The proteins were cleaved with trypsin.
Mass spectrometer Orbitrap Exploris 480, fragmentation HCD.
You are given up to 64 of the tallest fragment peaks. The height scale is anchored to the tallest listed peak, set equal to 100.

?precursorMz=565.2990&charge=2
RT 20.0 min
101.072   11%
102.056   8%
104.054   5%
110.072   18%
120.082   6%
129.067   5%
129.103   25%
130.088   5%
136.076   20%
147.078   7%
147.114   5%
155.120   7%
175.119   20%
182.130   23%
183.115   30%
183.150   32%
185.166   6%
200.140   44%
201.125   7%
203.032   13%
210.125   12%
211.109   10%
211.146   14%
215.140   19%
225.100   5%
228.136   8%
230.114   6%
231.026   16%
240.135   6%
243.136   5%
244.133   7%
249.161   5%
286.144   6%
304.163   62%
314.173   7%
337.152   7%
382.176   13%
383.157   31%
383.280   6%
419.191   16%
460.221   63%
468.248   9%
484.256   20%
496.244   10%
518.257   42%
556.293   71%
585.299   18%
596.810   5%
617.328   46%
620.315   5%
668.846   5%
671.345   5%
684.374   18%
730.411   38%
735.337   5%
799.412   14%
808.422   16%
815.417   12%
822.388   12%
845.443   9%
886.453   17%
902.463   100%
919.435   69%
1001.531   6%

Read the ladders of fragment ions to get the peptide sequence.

Precursor record: m/z 565.2990 | charge 2+ | neutral mass 1128.583 Da.

The y series goes from the C-terminus, and its starting value is water plus a proton (19.018):
y1 175.119: +156.101 = R
y2 304.163: +129.044 = E
y3 419.191: +115.028 = D
y4 518.257: +99.066 = V
y5 617.328: +99.071 = V
y6 730.411: +113.083 = L/I
y7 845.443: +115.032 = D
y8 902.463: +57.020 = G
y9 1001.531: +99.068 = V
Mass difference, last y ion to MH+: 128.06 = Q

Match = QVGDLVVDER, mass (calc.) = 1128.578 Da. The ladders do not distinguish L from I.

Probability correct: 99%
Fragment ions:
ion	m/z
a1	101.07
immonium E	102.06
y1	175.12
a2	200.14
b2-H2O	210.13
b2-NH3	211.11
b2	228.14
y2	304.16
internal-VVD	314.17
b4-H2O	382.18
b4-NH3	383.16
y3	419.19
b5-NH3	496.24
y4	518.26
p-H2O²⁺	556.29
y5	617.33
y6	730.41
b8-H2O	808.42
y7	845.44
y8	902.46
y9	1001.53